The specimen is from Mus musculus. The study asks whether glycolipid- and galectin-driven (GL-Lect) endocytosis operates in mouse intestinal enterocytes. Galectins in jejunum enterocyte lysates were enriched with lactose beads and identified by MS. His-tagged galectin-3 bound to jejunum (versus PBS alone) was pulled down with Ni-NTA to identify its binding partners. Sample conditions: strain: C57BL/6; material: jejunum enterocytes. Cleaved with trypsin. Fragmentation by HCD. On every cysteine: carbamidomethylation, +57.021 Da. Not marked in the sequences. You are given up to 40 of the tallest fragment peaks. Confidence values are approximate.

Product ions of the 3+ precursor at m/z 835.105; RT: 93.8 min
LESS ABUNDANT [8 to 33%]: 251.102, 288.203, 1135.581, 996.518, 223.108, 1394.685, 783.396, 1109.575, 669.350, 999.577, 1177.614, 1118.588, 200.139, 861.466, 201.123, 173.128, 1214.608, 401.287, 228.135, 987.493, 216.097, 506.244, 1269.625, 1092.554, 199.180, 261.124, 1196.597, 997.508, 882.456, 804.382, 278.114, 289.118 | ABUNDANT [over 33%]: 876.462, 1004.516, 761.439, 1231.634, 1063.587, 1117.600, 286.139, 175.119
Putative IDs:
- VADLGNVNVNLYNLQDSCLLIR [99%]
Molecular formula: C108H179N31O35S
Intensity explained: 64%
Backbone bonds with an ion: 14 of 21
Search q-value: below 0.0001
Organism: Mus musculus
Residues whose order the peaks leave open: V1-D3, L4-V7, S17-L19
Explained peaks: 175.119 = y1, 288.203 = y2, 401.287 = y3, 761.439 = y6, 876.462 = y7, 1004.516 = y8, 1117.600 = y9, 1231.634 = y10, 1394.685 = y11, 286.139 = b3, 669.350 = b7, 783.396 = b8, 882.456 = b9, 996.518 = b10, 1109.575 = b11, 987.493 = y8-NH3, 1214.608 = y10-NH3, 1092.554 = b11-NH3, 200.139 = internal-NL-CO, 228.135 = internal-NL, 278.114 = internal-YN